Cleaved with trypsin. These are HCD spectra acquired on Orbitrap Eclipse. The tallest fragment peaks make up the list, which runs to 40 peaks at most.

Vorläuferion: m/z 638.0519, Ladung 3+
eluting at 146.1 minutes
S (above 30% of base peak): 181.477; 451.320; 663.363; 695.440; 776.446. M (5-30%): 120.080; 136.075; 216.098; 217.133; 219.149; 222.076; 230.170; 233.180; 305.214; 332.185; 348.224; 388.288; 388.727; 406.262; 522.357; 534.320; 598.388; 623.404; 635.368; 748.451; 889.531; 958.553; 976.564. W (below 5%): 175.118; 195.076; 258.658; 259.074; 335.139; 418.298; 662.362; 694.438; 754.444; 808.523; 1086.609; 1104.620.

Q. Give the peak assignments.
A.
y1	451.320
y2	598.388
y3	695.440
y3 2+	348.224
y4	808.523
b1	406.262
b2	534.320
b3	663.363
b4	776.446
b5	889.531
b6	976.564
b7	1104.620
b6-H2O	958.553
b7-H2O	1086.609
a3	635.368
a4	748.451
int(SQ)	216.098
Imm-F	120.080
intact tag	305.214

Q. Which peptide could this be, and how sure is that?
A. (tmtpro)-TQEILSQLPFK(tmtpro)
Posterior probability: 0.99
Also possible: none

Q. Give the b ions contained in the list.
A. b1, b2, b3, b4, b5, b6 and b7.

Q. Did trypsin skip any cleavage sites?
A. Missed sites: 0.

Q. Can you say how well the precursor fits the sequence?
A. Error +0.6 ppm vs. calculated m/z 638.0515.

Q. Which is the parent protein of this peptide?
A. Glutaredoxin-1 (Glrx, Q9QUH0, Mus musculus), residues 29 to 39; the same sequence is also encoded elsewhere (other genes: 1).